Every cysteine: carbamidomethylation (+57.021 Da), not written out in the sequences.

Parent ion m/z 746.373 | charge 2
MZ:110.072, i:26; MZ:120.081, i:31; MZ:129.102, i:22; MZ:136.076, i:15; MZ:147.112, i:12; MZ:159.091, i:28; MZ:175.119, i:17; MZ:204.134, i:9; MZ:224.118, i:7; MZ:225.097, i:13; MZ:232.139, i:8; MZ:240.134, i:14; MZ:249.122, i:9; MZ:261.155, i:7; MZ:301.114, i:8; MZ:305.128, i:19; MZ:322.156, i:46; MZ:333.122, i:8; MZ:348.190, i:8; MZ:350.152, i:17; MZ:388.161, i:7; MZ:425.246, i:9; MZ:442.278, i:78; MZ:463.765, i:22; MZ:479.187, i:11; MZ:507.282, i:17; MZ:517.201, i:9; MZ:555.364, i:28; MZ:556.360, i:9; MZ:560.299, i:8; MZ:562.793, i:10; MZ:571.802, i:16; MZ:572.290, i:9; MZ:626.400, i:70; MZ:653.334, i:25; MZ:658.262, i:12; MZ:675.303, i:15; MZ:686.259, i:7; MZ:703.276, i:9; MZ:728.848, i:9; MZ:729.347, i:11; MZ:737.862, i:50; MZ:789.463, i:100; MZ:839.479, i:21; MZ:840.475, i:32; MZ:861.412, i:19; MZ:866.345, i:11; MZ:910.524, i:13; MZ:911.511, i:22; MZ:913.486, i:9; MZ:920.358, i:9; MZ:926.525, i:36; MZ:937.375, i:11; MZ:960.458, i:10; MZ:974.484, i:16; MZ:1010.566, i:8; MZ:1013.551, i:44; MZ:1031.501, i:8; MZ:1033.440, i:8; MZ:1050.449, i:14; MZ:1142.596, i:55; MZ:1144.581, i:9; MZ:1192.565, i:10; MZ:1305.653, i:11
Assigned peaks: 175.119: y1; 232.139: y2; 442.278: y4; 555.364: y5; 626.400: y6; 789.463: y7; 926.525: y8; 463.765: y8²⁺; 1013.551: y9; 507.282: y9²⁺; 1142.596: y10; 571.802: y10²⁺; 1305.653: y11; 653.334: y11²⁺; 350.152: b2; 479.187: b3; 703.276: b5; 866.345: b6; 937.375: b7; 425.246: y4-NH3; 562.793: y10-H2O²⁺; 322.156: a2; 737.862: precursor-NH3²⁺; 225.097: internal-SH; 348.190: internal-YAL; 388.161: internal-SHY; 517.201: internal-YESH; 110.072: H immonium; 136.076: Y immonium; 159.091: W immonium
Leading candidate: WYESHYALPLGR
Est. probability: 99%
Share of listed intensity explained: 65%; Cleavages seen: 10 of 11; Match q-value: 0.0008; From protein: Small ribosomal subunit protein eS8 (RPS8, P62241); Location: 112-123; Taxon: Homo sapiens; Cleavage: one end was not made by the enzyme; Residues whose order the peaks leave open: P9-L10

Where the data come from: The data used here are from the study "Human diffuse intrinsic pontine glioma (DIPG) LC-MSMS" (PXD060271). Sample species: Homo sapiens. The protease used was trypsin. Which instrument and fragmentation? Q Exactive HF and HCD.